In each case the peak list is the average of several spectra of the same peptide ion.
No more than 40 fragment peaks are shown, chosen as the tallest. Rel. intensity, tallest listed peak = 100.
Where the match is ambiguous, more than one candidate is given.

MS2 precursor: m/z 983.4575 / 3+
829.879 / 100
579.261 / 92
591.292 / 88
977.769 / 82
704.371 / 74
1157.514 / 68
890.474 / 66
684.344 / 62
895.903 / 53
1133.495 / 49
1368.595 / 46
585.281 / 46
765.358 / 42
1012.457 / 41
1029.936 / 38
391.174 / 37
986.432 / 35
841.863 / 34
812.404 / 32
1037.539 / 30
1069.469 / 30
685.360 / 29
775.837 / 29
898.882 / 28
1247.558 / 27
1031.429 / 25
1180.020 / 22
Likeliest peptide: VIDEQVQDSHGC[Carbamidomethyl]SLNNDFSVISIDEK
Probability correct: 90%
Next best: none
Chemical formula: C123H194N34O48S
Backbone bonds with an ion: 11 of 25
Annotation:
391.174 → y3
585.281 → b5
591.292 → y5
684.344 → b6
704.371 → y6
775.837 → b14-H2O 2+
812.404 → b7
841.863 → b15 2+
890.474 → y8
898.882 → b16 2+
977.769 → precursor-NH3 3+
1029.936 → b18 2+
1037.539 → y9
1133.495 → b10-H2O
1368.595 → b12

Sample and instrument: The sample originates from Zea mays. Fragmented by CID.